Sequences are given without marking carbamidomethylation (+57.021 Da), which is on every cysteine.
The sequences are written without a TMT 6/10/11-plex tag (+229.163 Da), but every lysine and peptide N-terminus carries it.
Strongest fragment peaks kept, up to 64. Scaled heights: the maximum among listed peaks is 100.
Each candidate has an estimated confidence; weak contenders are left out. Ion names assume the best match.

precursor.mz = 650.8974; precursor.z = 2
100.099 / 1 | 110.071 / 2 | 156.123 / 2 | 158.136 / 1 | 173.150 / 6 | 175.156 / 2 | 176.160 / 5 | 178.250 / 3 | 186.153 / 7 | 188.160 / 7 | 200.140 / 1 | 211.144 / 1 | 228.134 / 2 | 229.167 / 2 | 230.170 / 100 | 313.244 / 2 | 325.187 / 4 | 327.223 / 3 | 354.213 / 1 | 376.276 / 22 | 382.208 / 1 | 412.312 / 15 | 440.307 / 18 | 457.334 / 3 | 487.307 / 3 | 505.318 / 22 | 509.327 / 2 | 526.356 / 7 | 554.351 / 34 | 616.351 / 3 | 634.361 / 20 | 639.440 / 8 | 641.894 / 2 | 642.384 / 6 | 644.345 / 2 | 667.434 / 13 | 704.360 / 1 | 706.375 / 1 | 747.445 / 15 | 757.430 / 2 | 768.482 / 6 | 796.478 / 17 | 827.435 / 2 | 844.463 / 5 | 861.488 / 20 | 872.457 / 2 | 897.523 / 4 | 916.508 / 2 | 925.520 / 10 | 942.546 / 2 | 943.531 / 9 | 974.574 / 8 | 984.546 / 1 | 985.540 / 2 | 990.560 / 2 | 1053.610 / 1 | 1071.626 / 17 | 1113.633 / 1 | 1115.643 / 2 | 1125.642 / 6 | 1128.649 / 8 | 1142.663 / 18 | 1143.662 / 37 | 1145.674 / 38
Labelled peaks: LN-CO internal 200.140 | LN internal 228.134 | whole tag 230.170 | b1 327.223 | y1 376.276 | a2 412.312 | b2 440.307 | y2-H2O 487.307 | y2 505.318 | a3 526.356 | b3 554.351 | y3-H2O 616.351 | y3 634.361 | a4 639.440 | precursor-H2O^2+ 641.894 | precursor-NH3^2+ 642.384 | b4 667.434 | y4 747.445 | a5 768.482 | b5 796.478 | y5-NH3 844.463 | y5 861.488 | a6 897.523 | b6 925.520 | y6 974.574
Best match: PLNLEEK
Match confidence: fairly high, 85%
Explained intensity: 64%; Order not shown by the fragments: none

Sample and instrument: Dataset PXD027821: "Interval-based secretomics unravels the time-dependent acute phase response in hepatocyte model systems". Sample species: Homo sapiens. The sample: material: secretome (cell culture supernatant). Digestion was done with trypsin. For these measurements the instrument was Q Exactive.